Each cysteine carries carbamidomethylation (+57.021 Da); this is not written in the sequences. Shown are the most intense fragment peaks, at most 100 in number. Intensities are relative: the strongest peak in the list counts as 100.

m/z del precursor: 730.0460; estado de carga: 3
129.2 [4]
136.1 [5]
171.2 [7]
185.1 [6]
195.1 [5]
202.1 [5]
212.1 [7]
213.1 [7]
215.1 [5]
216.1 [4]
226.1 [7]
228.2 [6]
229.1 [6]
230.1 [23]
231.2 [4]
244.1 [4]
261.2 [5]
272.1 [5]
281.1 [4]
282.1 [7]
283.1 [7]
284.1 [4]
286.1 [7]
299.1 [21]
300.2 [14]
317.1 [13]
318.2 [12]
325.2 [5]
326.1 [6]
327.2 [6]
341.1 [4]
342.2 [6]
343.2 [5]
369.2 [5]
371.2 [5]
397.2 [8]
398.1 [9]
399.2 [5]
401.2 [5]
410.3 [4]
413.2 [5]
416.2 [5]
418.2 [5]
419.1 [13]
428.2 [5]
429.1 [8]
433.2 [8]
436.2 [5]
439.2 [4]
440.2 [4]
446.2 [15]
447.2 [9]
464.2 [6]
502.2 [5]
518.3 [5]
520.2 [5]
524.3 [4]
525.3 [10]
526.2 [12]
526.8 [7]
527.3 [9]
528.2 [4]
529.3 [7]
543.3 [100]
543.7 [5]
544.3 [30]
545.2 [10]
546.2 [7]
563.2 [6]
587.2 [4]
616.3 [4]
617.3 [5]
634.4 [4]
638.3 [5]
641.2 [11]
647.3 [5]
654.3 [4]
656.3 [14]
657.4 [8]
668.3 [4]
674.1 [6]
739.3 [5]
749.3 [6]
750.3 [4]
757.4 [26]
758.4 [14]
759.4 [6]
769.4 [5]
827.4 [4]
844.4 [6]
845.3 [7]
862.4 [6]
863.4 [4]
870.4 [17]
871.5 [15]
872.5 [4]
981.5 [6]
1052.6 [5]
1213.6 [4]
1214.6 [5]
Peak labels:
261.2 → y2 +NK
318.2 → y3 +G
446.2 → y4 +Q
543.3 → y5 +P
656.3 → y6 +L
757.4 → y7 +T
870.4 → y8 +L
1213.6 → y11 +NTQ
230.1 → b2 +DN
317.1 → b3 +S
464.2 → b4 +F
563.2 → b5 +V
634.4 → b6 +A
749.3 → b7 +D
862.4 → b8 +I
244.1 → y2-NH3
428.2 → y4-H2O
429.1 → y4-NH3
525.3 → y5-H2O
526.2 → y5-NH3
638.3 → y6-H2O
981.5 → y9-NH3
299.1 → b3-H2O
617.3 → b6-NH3
844.4 → b8-H2O
845.3 → b8-NH3
202.1 → a2
758.4 → y7+i
Suggested sequence: DNSFVADIINTQLTLPQGNK
Confidence: very strong
Formula: C95H154N26O33 | Precursor mass error: -0.5 ppm | Share of listed intensity explained: 44% | Backbone bonds with an ion: 15 of 19 | Protein match: Type II and III secretion system protein (Tery_1609, Q115D6) | Position in protein: 63-82 | Measured neutral mass: 2187.116 Da

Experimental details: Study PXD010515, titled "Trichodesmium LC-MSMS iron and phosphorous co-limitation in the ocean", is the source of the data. Sample source (organism): Trichodesmium erythraeum IMS101. Trichodesmium erythraeum IMS101 was grown under replete, iron-limited, phosphorus-limited and Fe/P co-limited conditions. Cell lines had been selected under 380 or 750 ppm CO2 for about 7 years. The study compares label-free proteomes across nutrient and CO2 treatments with three biological replicates each. The sample: strain: IMS101. Enzyme: trypsin. Acquisition instrument: Orbitrap Fusion. Fragment m/z values are accurate only to about 0.5.